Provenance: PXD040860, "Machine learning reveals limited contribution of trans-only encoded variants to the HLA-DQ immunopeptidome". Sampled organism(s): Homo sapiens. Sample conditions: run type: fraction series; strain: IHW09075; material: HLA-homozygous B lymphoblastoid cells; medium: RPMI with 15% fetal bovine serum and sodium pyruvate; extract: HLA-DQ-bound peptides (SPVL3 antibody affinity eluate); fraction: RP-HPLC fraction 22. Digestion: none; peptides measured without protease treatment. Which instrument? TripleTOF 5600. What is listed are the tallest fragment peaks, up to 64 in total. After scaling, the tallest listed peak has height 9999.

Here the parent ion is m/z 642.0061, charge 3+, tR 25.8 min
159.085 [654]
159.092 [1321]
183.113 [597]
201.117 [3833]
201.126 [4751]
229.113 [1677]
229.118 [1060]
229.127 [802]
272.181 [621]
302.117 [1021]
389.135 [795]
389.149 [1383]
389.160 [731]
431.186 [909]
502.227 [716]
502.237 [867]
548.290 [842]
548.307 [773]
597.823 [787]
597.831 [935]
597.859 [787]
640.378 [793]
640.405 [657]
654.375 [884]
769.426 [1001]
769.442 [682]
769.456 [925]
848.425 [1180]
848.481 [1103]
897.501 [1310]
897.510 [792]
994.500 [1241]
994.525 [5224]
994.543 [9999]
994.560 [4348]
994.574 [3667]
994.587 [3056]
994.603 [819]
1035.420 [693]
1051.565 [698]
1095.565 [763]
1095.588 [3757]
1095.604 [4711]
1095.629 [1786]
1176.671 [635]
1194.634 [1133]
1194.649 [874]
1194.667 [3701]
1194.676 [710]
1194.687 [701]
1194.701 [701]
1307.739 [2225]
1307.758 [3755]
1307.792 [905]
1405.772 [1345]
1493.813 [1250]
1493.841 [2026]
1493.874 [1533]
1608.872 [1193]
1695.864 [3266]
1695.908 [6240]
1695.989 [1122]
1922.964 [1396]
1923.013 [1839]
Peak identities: y5 (640.378) | y6 (769.426) | y7 (897.501) | y8 (994.543) | y9 (1095.588) | y9++ (548.307) | y10 (1194.667) | y10++ (597.831) | y11 (1307.739) | y11++ (654.375) | y12 (1493.813) | y13 (1608.872) | y14 (1695.864) | y14++ (848.425) | b2 (229.118) | b4 (431.186) | y10-H2O (1176.671) | a2 (201.126) | SDW internal (389.149) | LSDW internal (502.227) | imm. W (159.092)
Best match: DLSDWLVTPQESHKLR 0.99
Theoretical neutral mass: 1922.9850 Da; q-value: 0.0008; Protein: Nuclear receptor coactivator 4 (NCOA4, Q13772); Protein positions: 300-315; Taxon: Homo sapiens; Observed mass: 1922.996 Da